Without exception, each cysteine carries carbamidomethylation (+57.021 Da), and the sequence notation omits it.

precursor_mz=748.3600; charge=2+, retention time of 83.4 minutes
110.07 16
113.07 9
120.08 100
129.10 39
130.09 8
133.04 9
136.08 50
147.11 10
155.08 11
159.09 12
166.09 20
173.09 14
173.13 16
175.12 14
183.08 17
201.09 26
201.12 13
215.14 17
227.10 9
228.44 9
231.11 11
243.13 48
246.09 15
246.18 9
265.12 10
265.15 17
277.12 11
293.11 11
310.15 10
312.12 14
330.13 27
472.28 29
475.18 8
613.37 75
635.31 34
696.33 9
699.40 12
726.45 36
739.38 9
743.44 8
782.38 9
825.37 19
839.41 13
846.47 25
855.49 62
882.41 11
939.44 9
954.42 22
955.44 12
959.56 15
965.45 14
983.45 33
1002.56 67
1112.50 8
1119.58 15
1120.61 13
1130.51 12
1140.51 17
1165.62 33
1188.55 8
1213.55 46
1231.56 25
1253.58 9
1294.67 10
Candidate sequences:
1) LEIWDGFPEVGPH (confidence 90%)
Theoretical neutral mass: 1494.7143 Da
Error: -5.9 ppm
Backbone bonds with an ion: 7 of 12
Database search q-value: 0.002
Neutral mass: 1494.705 Da
Residues whose order the peaks leave open: L1-E2, P8-V10, G11-H13
Ions assigned:
110.07	imm(H)
120.08	imm(F)
159.09	imm(W)
215.14	a2
243.13	b2
310.15	y3
635.31	y6
696.33	b6-H2O
782.38	y7
839.41	y8
954.42	y9
1140.51	y10
1253.58	y11
Probable co-eluting peptide: GMGMCLFNLPEVK [z=2] - y1 147.11, b3 246.09, y2 246.18, y4 472.28, y6 699.40, y7 846.47, y8 959.56, y9 1119.58

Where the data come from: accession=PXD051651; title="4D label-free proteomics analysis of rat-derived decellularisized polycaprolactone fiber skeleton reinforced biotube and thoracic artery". The specimen is from Rattus norvegicus. Experimental condition: material: decellularized polycaprolactone fiber reinforced biotube. Proteolytic enzyme: trypsin. Acquired on Orbitrap Fusion with HCD.